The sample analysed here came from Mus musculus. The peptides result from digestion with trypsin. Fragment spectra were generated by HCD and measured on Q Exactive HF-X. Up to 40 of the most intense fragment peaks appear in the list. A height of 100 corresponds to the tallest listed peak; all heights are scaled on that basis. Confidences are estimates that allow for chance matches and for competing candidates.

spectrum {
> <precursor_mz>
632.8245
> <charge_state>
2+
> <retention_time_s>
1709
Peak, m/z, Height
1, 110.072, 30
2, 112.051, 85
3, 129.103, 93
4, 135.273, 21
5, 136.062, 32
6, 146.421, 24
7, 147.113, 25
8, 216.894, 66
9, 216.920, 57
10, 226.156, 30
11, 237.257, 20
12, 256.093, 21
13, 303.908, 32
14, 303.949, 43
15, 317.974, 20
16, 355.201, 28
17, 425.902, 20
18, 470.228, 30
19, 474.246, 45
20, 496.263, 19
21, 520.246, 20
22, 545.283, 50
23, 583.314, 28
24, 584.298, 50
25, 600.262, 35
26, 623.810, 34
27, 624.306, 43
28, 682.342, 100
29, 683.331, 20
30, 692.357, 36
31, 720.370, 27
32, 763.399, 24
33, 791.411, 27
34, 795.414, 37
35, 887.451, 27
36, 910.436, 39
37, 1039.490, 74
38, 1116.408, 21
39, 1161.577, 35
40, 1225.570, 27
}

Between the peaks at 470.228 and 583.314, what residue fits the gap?
Subtraction gives 113.086, which matches the residue mass of leucine or isoleucine (L/I) (113.084).

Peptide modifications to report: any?
None to report.

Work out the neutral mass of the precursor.
1263.634 Da, from (m/z − 1.00728) × 2.

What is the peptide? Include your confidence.
PKEDIHAGGGGAR (99%)

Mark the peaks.
682.342 y8; 1039.490 y11; 584.298 y12²⁺; 545.283 y7; 474.246 y6; 624.306 precursor-NH3²⁺; 910.436 y10; 795.414 y9; 623.810 precursor-H2O²⁺; 226.156 b2; 110.072 immonium H; 470.228 b4; 355.201 b3; 583.314 b5; 791.411 b7; 887.451 b9-H2O; 720.370 b6; 520.246 y11²⁺

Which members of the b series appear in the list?
b2, b3, b4, b5, b6 and b7.

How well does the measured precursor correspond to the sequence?
+1.9 ppm, based on a calculated m/z of 632.8233.

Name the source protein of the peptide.
Heterogeneous nuclear ribonucleoprotein A0 (Hnrnpa0, Q9CX86), residues 175 to 187.